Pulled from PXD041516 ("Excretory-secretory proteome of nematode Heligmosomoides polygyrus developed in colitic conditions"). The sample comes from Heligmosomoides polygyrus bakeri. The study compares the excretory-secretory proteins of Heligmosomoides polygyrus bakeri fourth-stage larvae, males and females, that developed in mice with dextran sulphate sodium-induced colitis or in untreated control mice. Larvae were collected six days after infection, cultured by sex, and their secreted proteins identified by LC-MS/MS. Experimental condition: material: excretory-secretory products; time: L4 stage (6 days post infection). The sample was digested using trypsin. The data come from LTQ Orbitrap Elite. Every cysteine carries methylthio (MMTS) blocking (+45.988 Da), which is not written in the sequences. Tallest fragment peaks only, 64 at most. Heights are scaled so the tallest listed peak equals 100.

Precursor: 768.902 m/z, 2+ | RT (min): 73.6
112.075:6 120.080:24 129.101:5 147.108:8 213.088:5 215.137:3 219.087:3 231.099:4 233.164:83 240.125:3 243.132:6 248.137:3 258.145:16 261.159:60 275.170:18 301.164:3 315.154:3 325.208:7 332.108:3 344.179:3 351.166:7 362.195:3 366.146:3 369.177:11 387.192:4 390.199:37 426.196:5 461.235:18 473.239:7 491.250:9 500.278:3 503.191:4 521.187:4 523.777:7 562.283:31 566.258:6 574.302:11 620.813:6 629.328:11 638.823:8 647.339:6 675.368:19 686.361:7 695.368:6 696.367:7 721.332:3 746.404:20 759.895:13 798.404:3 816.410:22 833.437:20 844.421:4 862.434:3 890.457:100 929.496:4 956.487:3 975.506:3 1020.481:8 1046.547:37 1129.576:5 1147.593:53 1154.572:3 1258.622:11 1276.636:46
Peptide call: FLETK[Formyl]GSALTADQK [probable, 90%]
Modified residues: formylation on K5
Formula: C67H109N17O24
Monoisotopic mass: 1535.7831 Da
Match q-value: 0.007
Measured neutral mass: 1535.789 Da
Order not shown by the fragments: Q13-K14
Peaks accounted for:
275.170	y2
461.235	y4
562.283	y5
675.368	y6
746.404	y7
833.437	y8
890.457	y9
1046.547	y10
523.777	y10 2+
1276.636	y12
638.823	y12 2+
695.368	y13 2+
261.159	b2
390.199	b3
491.250	b4
647.339	b5
862.434	b8
975.506	b9
1147.593	b11
574.302	b11 2+
129.101	y1-H2O
258.145	y2-NH3
816.410	y8-NH3
1258.622	y12-H2O
473.239	b4-H2O
629.328	b5-H2O
387.192	b7-H2O 2+
844.421	b8-H2O
233.164	a2
759.895	p-H2O 2+
213.088	ET-H2O internal
215.137	LT internal
231.099	ET internal
243.132	LE internal
344.179	LET internal
120.080	imm(F)